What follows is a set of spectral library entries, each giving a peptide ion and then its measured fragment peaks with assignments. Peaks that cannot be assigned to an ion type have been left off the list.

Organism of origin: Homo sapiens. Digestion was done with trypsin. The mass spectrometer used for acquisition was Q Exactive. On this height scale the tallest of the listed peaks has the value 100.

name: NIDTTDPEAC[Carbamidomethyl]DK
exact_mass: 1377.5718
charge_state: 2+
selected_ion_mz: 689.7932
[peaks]
200.140 (14) a2
228.135 (3) b2
298.140 (2) internal PEA
315.166 (2) a3
343.161 (1) b3
422.171 (8) y3
458.174 (2) internal PEAC[Carbamidomethyl]
493.209 (12) y4
573.200 (11) internal PEAC[Carbamidomethyl]D
701.297 (4) y6-H2O
719.304 (100) y6
834.332 (13) y7
935.380 (10) y8
1036.427 (22) y9
1133.451 (16) y10-H2O
1151.455 (71) y10
Match confidence: very strong, 99%

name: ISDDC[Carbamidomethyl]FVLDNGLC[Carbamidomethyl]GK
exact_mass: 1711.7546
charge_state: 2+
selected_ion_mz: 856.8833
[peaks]
173.129 (2) a2
201.124 (5) b2
204.134 (2) y2
229.119 (1) internal LD
287.099 (2) internal DNG
298.141 (4) b3-H2O
316.152 (3) b3
318.095 (1) internal SDD
364.166 (9) y3
391.092 (1) internal DDC[Carbamidomethyl]
413.166 (1) b4-H2O
423.133 (2) internal DC[Carbamidomethyl]F
431.178 (2) b4
477.247 (3) y4
478.128 (2) internal SDDC[Carbamidomethyl]
534.273 (7) y5
648.312 (18) y6
763.341 (33) y7
876.428 (100) y8
975.492 (58) y9
1122.562 (36) y10
Match confidence: very strong, 99%